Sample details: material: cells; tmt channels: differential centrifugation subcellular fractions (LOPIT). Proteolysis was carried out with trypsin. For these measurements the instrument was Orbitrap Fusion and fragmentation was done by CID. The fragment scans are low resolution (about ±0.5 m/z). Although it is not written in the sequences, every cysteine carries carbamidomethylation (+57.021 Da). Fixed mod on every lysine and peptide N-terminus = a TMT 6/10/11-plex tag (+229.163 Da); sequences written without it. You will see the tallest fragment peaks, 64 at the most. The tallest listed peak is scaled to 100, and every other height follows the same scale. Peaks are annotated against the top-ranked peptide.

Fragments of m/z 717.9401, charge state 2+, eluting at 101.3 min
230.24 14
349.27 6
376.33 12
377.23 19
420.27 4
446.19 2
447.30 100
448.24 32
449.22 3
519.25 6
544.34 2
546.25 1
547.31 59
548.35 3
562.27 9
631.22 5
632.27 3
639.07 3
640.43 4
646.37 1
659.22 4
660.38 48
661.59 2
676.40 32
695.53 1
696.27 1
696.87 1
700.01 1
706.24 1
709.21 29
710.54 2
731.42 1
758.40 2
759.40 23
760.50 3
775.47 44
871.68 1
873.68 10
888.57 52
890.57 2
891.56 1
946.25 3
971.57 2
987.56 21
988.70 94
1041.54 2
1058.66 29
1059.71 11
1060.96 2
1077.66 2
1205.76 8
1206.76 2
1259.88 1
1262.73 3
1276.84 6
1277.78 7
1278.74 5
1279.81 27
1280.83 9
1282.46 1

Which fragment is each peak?
y2 447.30 | b7 988.70 | b3 547.31 | y6 888.57 | b4 660.38 | y5 775.47 | y4 676.40 | y8 1058.66 | prec-H2O 2+ 709.21 | b5 759.40 | y7 987.56 | b1 377.23 | y1 376.33 | y8 iso1 1059.71 | b6 873.68 | y3 562.27 | a3 519.25 | a1 349.27 | a2 420.27 | b3 iso1 548.35 | b5 iso1 760.50

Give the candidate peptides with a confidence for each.
FAVIVNDAK
Reliability: 99%
Competing matches: nothing close

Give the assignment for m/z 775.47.
Peak at m/z 775.47, assigned y5: the last 5 residues (VNDAK), charge 1+.